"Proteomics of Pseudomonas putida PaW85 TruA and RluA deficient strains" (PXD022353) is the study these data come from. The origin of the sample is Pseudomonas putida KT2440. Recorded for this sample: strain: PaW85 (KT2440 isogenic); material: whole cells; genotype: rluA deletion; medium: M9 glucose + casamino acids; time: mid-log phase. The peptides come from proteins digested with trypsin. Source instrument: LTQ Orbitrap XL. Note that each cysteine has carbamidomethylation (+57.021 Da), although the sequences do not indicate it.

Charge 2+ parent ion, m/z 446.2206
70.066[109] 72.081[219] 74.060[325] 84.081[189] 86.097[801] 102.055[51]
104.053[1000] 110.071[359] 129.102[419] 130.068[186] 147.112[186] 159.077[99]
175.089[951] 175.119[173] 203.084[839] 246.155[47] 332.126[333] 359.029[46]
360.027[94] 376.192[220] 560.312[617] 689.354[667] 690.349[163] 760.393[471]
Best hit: MAEVSQAR [50%] or MAELASNR [30%] or something unlisted [20%]
Precursor neutral mass: 890.427 Da
Peak identities (top candidate): 175.12 y1 | 246.16 y2 | 560.31 y5 | 689.35 y6 | 760.39 y7 | 203.08 b2 | 332.13 b3 | 175.09 a2 | 72.08 imm. V | 102.06 imm. E | 104.05 imm. M